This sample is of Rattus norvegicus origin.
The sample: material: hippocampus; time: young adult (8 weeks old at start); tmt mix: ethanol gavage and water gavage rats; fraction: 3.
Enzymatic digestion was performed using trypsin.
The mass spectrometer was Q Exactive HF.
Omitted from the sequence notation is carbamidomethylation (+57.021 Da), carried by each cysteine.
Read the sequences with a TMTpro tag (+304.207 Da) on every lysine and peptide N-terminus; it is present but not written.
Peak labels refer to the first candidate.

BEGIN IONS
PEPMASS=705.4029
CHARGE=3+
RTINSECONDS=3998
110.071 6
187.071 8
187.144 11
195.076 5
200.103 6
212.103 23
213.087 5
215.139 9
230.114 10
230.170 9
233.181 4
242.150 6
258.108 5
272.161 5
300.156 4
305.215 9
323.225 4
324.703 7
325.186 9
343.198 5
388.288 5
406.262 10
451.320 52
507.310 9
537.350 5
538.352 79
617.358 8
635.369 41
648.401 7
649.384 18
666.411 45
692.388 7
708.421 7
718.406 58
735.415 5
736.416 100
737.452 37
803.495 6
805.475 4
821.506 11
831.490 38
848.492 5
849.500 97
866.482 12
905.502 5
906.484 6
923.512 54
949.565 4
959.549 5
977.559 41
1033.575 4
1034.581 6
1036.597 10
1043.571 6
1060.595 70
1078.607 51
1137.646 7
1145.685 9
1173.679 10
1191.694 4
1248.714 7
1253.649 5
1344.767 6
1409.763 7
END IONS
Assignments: 451.320 y1 | 538.352 y2 | 666.411 y3 | 737.452 y4 | 923.512 y6 | 1036.597 y7 | 1137.646 y8 | 406.262 b1 | 507.310 b2 | 635.369 b3 | 736.416 b4 | 849.500 b5 | 977.559 b6 | 1078.607 b7 | 1191.694 b8 | 1248.714 b9 | 648.401 y3-H2O | 649.384 y3-NH3 | 324.703 y3-H2O^2+ | 905.502 y6-H2O | 906.484 y6-NH3 | 617.358 b3-H2O | 718.406 b4-H2O | 831.490 b5-H2O | 959.549 b6-H2O | 1060.595 b7-H2O | 1173.679 b8-H2O | 708.421 a4 | 821.506 a5 | 949.565 a6 | 187.071 internal-GE | 187.144 internal-TL-CO | 200.103 internal-AQ | 212.103 internal-TQ-H2O | 215.139 internal-TL | 230.114 internal-TQ | 242.150 internal-LQ | 258.108 internal-GEA | 272.161 internal-TLG | 300.156 internal-LGE | 325.186 internal-QTL-H2O | 343.198 internal-QTL | 305.215 intact tag
Peptide call: TTQTLQTLGEAQSK
Conf.: 99%
Elemental formula: C78[13C]14H158N20[15N]4O31; Mass error: -0.3 ppm; Bonds covered: 13 of 13; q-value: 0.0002; Taxon: Rattus norvegicus; Measured neutral mass: 2113.187 Da